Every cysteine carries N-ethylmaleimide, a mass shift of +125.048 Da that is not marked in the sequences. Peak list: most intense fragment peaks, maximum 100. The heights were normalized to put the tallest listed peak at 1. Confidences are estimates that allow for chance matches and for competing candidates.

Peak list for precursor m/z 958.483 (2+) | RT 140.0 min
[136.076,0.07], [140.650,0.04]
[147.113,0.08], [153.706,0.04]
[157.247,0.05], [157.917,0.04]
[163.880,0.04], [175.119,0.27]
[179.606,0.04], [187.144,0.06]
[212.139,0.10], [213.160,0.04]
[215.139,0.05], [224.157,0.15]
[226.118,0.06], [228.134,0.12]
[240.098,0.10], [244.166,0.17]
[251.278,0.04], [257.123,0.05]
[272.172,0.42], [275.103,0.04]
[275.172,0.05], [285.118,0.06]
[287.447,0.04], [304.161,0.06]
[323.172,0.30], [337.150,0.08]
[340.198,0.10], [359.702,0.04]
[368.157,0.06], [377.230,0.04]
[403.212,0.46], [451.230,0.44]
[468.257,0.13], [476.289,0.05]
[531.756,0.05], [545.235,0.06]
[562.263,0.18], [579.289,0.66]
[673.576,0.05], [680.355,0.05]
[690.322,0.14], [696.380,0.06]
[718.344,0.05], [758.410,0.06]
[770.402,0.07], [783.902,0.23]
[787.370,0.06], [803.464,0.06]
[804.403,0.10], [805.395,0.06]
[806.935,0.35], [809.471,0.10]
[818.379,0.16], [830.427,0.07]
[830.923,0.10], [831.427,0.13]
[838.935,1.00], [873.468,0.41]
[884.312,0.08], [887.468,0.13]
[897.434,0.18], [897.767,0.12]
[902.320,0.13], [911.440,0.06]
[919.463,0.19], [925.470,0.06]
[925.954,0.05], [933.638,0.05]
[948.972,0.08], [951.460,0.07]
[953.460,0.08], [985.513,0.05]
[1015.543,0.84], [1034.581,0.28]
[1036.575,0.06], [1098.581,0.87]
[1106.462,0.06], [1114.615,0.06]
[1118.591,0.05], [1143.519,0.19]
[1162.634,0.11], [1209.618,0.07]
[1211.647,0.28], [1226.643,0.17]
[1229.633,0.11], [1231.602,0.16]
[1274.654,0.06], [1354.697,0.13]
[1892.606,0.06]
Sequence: [-17.0265]-QQPPQQQPQPM[+15.9949]LIMPR (98%)
Calculated monoisotopic mass: 1914.9444 Da
Bonds covered: 9 of 15
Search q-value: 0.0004
Protein: Caprin homolog (Capr, Q9I7D3)
Taxon: Drosophila melanogaster
Neutral mass: 1914.951 Da
Order not shown by the fragments: Q1-Q2, P4-Q5, P8-Q9, P10-I13
Peak assignments: {"175.119": "y1", "240.098": "b2", "272.172": "y2", "323.172": "int QPP", "337.150": "b3", "403.212": "y3", "451.230": "int QPPQ", "545.235": "b5-NH3", "562.263": "b5", "579.289": "int PPQQQ", "690.322": "b6", "696.380": "int PQPM[+15.9949]LI", "806.935": "y14-CH4SO²⁺", "809.471": "y7-CH4SO", "818.379": "b7", "830.427": "y14-NH3²⁺", "830.923": "y14-NH3²⁺+i", "831.427": "y14-NH3²⁺+2i", "838.935": "y14²⁺", "873.468": "y7", "1034.581": "y9-CH4SO", "1098.581": "y9", "1162.634": "y10-CH4SO", "1209.618": "y10-NH3", "1226.643": "y10", "1354.697": "y11"}

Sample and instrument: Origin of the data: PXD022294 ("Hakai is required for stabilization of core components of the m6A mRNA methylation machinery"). organism=Drosophila melanogaster. Experimental condition: strain: S2R+; material: cells; genotype: control knockdown (lacZ dsRNA). Proteolysis was carried out with trypsin. How were the spectra acquired? On Q Exactive Plus, using HCD.